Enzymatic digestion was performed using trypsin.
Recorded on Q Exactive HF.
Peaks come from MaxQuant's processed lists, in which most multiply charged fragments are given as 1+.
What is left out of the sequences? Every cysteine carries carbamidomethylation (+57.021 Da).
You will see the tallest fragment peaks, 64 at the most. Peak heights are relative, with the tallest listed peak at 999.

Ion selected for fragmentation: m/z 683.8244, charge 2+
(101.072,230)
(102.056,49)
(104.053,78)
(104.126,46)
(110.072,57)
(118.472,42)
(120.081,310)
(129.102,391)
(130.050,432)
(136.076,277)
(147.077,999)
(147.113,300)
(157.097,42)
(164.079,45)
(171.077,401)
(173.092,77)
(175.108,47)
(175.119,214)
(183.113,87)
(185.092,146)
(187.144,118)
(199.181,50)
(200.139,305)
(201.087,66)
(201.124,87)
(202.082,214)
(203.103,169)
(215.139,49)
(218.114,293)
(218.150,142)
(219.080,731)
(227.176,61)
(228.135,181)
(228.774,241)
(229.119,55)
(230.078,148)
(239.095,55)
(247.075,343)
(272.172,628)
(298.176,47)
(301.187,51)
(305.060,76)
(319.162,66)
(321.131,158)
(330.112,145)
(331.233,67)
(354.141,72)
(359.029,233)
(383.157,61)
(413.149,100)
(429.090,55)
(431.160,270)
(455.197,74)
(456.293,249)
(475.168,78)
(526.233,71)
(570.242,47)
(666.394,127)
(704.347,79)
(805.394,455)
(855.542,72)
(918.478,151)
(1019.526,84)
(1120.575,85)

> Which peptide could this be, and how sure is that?
* DMTTITEDEIAK (99%)

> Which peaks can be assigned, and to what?
- imm E, 102.056
- imm M, 104.053
- y1-18, 129.102
- y1, 147.113
- y2-18, 200.139
- y2-17, 201.124
- y2, 218.150
- a2, 219.080
- b2, 247.075
- b3-18, 330.112
- y3, 331.233
- b4-18, 431.160
- int TEDE, 475.168
- y6, 704.347
- y7, 805.394
- y8, 918.478
- y9, 1019.526
- y10, 1120.575

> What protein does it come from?
Splicing factor Cactin (Cactin, Q9CS00), residues 387 to 398.

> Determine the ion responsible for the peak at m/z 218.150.
mz=218.150; ion=y2; description=the last 2 residues (AK), charge 1+